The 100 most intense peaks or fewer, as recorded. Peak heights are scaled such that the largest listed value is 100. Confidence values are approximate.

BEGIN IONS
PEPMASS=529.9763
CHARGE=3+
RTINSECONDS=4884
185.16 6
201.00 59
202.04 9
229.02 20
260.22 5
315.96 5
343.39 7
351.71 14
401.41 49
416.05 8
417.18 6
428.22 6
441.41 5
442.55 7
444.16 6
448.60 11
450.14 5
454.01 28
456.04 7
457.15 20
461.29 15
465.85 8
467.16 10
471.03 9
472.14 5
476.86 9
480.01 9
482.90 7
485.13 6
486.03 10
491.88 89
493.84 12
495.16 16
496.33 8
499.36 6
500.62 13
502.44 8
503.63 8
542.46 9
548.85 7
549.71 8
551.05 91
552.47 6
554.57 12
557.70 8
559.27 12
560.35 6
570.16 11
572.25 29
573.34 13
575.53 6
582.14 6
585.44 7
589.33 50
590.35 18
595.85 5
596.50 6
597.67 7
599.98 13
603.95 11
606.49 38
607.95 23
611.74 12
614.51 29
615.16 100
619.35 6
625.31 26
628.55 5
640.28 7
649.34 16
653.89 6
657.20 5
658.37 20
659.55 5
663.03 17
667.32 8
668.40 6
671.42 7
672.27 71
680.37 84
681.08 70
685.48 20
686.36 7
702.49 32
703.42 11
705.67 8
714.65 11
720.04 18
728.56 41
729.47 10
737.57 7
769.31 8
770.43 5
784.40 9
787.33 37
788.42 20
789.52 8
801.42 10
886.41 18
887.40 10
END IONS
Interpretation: DLMKGIEVIKKSLN
Assignment confidence: very strong, 99%
Could also be: none
Chemical formula: C70H126N18O21S
Mass error: +0.3 ppm
Explained intensity: 49%
Organism: Schizosaccharomyces pombe
Matched peaks:
y4: 461.29
y5: 589.33
y6: 702.49
y6++: 351.71
y7: 801.42
y7++: 401.41
y8++: 465.85
y10++: 551.05
y11++: 615.16
y12++: 680.37
b6: 658.37
b7: 787.33
b8: 886.41
b12++: 672.27
b13++: 728.56
y5-NH3: 572.25
y7-NH3: 784.40
b6-H2O: 640.28
b7-H2O: 769.31
b12-H2O++: 663.03
a2: 201.00
y5-NH3 iso1: 573.34
y5 iso1: 590.35
b6 iso1: 659.55
y6 iso1: 703.42
b7 iso1: 788.42
b8 iso1: 887.40

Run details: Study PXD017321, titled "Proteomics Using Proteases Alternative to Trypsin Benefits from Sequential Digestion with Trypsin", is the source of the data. Sample species: Schizosaccharomyces pombe OY26. Recorded for this sample: strain: oy26; material: whole cell lysate; extract: in-gel digest with AspN. Protease for the digest: Asp-N. Acquisition: CID on LTQ Orbitrap Elite. Fragment m/z values are accurate only to about 0.5.